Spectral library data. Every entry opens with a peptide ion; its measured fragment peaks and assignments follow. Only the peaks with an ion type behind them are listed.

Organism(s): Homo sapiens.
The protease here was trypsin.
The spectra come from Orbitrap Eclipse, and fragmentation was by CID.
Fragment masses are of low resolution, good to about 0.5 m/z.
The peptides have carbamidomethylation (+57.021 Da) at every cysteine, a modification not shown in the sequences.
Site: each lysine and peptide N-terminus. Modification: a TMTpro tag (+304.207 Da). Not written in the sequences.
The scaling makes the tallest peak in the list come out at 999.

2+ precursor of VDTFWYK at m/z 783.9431
376.32 116 a1
404.27 371 b1
451.31 720 y1
519.32 871 b2
614.36 690 y2
615.38 103 y2 iso1
620.32 187 b3
767.54 712 b4
768.43 188 b4 iso1
775.03 357 prec-H2O 2+
800.50 451 y3
925.49 113 a5
930.52 120 y4-NH3
947.57 347 y4
953.51 540 b5
1048.58 999 y5
1049.58 290 y5 iso1
1088.61 113 a6
1116.55 544 b6
1117.54 134 b6 iso1
1163.58 596 y6
1164.62 135 y6 iso1
P(correct): 99%

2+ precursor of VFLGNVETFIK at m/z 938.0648
404.25 495 b1
451.31 999 y1
452.27 404 y1 iso1
551.39 365 b2
564.39 389 y2
664.39 449 b3
711.48 388 y3
812.56 435 y4
835.59 447 b5
906.56 493 a6
929.21 250 prec-H2O 2+
1063.60 367 b7
1164.64 256 b8
1211.71 609 y8
1212.81 265 y8 iso1
1293.74 266 b9-H2O
1311.75 293 b9
1324.77 317 y9
1424.79 649 b10
1471.90 716 y10
1472.89 353 y10 iso1
P(correct): 99%

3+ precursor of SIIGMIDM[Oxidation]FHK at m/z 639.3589
294.79 30 y2 2+
441.77 31 y4 2+
451.32 121 y1
452.32 16 y1 iso1
499.36 30 y5 2+
582.46 26 b8-H2O 2+
588.40 70 y2
618.17 999 b3
619.33 37 b3 iso1
621.32 66 y7 2+
650.05 29 y8 2+
675.47 22 b4
733.54 37 b10 2+
735.48 25 y3
806.51 47 b5
919.52 27 b6
1034.58 33 b7
1035.56 15 b7 iso1
1328.68 16 b9
P(correct): 99%

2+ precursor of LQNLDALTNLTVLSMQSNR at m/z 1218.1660
418.30 117 b1
546.24 105 b2
660.41 203 b3
661.45 80 b3 iso1
722.35 438 y6
723.29 89 y6 iso1
773.53 233 b4
835.42 461 y7
836.42 176 y7 iso1
888.57 999 b5 or y16 2+
934.47 167 y8
935.47 120 y8 iso1
959.58 320 b6
960.53 139 b6 iso1
1035.55 360 y9
1036.53 178 y9 iso1
1072.60 388 b7
1073.61 222 b7 iso1
1148.62 158 y10
1149.58 96 y10 iso1
1155.71 101 b8-H2O
1173.74 166 b8
1174.67 107 b8 iso1
1262.66 221 y11
1263.67 159 y11 iso1
1287.73 112 b9
1288.73 103 b9 iso1
1346.76 72 y12-NH3
1363.66 401 y12
1364.71 350 y12 iso1
1400.83 269 b10
1401.84 185 b10 iso1
1476.70 199 y13
1477.80 206 y13 iso1
1483.81 73 b11-H2O
1484.83 81 b11-NH3
1501.84 110 b11
1502.93 106 b11 iso1
1530.80 130 y14-NH3
1547.83 723 y14
1582.90 160 b12-H2O
1583.89 211 b12-NH3
1600.94 142 b12
1602.06 100 b12 iso1
1662.80 216 y15
1714.06 186 b13
1715.09 188 b13 iso1
1889.97 118 y17
P(correct): 99%

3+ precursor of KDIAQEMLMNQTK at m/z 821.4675
451.32 341 y1
552.37 271 y2
582.95 148 b5 2+
647.49 392 b6 2+
680.43 273 y3
712.98 734 b7 2+
769.51 999 b8 2+
777.53 151 y4-NH3
794.47 349 y4
795.41 133 y4 iso1
835.08 220 b9 2+
892.18 375 b10 2+
925.54 257 y5
955.89 243 b11 2+
1006.70 222 b12 2+
P(correct): 99%

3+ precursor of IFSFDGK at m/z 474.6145
254.66 131 y2 2+
312.27 380 y3 2+
385.82 277 y4 2+
391.34 659 b4-H2O 2+
400.16 266 b4 2+
418.27 193 b1
429.35 78 y5 2+
451.37 487 y1
452.31 117 y1 iso1
457.88 720 b5 2+
486.35 119 b6 2+
508.35 999 y2
509.37 127 y2 iso1
565.42 348 b2
566.58 100 b2 iso1
605.36 282 y3-H2O
623.39 366 y3
624.35 91 y3 iso1
634.41 148 b3-H2O
635.39 54 b3-H2O iso1
652.45 780 b3
653.45 181 b3 iso1
799.49 240 b4
800.50 94 b4 iso1
914.48 56 b5
P(correct): 99%